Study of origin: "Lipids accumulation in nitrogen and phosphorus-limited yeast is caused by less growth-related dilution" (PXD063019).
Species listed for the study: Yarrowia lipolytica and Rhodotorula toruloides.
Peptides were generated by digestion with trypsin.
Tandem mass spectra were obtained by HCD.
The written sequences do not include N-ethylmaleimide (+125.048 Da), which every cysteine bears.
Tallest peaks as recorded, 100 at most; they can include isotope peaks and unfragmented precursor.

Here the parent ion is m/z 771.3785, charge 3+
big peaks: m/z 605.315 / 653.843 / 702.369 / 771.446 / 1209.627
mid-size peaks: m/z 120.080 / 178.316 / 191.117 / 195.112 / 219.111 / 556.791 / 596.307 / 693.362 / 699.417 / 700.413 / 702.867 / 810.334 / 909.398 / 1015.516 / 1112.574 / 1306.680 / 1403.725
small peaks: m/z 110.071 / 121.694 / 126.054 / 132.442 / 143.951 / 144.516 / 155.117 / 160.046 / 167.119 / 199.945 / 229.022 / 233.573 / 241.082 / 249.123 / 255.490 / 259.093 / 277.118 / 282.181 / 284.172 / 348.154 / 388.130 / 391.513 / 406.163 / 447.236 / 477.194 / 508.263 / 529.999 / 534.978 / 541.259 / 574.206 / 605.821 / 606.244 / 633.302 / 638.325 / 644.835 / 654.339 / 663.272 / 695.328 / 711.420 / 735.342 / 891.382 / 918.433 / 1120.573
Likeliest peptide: AFEEEFGVPPPPPLTQEYHK (0.99)
Chemical formula: C109H154N24O32
Monoisotopic mass: 2311.1161 Da
Precursor error: -1.0 ppm
Explained intensity: 71%
Order taken from the database: A1-F2, F6-G7, P13-E17, H19-K20
Peak labels:
| m/z | ion |
|---|---|
| 284.172 | y2 |
| 447.236 | y3 |
| 1015.516 | y8 |
| 508.263 | y8++ |
| 1112.574 | y9 |
| 556.791 | y9++ |
| 1209.627 | y10 |
| 605.315 | y10++ |
| 1306.680 | y11 |
| 653.843 | y11++ |
| 1403.725 | y12 |
| 702.369 | y12++ |
| 219.111 | b2 |
| 348.154 | b3 |
| 477.194 | b4 |
| 606.244 | b5 |
| 810.334 | b7 |
| 909.398 | b8 |
| 596.307 | y10-H2O++ |
| 644.835 | y11-H2O++ |
| 693.362 | y12-H2O++ |
| 891.382 | b8-H2O |
| 191.117 | a2 |
| 167.119 | internal PP-CO |
| 195.112 | internal PP |
| 241.082 | internal EE-H2O |
| 249.123 | internal FE-CO |
| 259.093 | internal EE |
| 277.118 | internal FE |
| 406.163 | internal FEE |
| 110.071 | imm H |
| 120.080 | imm F |
| 605.821 | y10++ 13C |
| 654.339 | y11++ 13C |
| 702.867 | y12++ 13C |